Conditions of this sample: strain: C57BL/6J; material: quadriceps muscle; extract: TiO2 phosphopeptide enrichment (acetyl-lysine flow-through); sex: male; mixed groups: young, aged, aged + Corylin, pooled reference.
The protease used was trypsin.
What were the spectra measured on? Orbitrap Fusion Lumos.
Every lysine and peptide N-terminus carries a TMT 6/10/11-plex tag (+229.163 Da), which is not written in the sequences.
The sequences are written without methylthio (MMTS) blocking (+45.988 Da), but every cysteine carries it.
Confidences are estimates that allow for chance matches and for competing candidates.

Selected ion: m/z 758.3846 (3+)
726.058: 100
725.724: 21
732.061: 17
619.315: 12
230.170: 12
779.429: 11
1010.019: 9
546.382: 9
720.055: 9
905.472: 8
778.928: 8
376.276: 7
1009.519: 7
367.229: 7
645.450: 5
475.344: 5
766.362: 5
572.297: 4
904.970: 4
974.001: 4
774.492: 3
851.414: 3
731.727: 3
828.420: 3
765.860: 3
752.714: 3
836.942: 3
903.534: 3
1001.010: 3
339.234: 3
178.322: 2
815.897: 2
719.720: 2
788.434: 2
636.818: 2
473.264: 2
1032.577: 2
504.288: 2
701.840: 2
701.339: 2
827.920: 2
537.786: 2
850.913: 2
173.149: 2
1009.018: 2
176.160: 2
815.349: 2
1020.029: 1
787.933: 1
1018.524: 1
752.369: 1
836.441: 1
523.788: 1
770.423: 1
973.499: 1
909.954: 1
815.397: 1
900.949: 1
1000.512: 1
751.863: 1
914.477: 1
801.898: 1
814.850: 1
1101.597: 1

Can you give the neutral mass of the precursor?
Computed: 2272.132 Da. Method: (m/z − 1.00728) × 3.

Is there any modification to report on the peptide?
Yes. The peptide carries the following: phosphorylation on S8.

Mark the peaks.
y1 +K (376.276); y2 +V (475.344); y3 +A (546.382); y4 +V (645.450); y5 +E (774.492); y6 +E (903.534); y7 +E (1032.577); y12++ (827.920); b1 +H (367.229); b2 +H (504.288); b3 +D (619.315); b6++ +LGR (473.264); b7++ +E (537.786); b11++ (814.850); y8-H3PO4 (1101.597); y12-H3PO4++ (778.928); y13-H3PO4++ (836.441); y14-H3PO4++ (904.970); b8-H3PO4++ (572.297); b9-H3PO4++ (636.818); b10-H3PO4++ (701.339); b11-H3PO4++ (765.860); b12-H3PO4++ (815.397); b13-H3PO4++ (850.913); a1 (339.234); precursor-H3PO4+++ (725.724); precursor-NH3+++ (752.714); intact tag (230.170); b10-H3PO4++ 13C (701.840); b11-H3PO4++ 13C (766.362); y12-H3PO4++ 13C (779.429); b11++ 13C (815.349); b12-H3PO4++ 13C (815.897); y12++ 13C (828.420); b13-H3PO4++ 13C (851.414)

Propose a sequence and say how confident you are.
* HHDLGRES[Phospho]EEEVAVK [99%]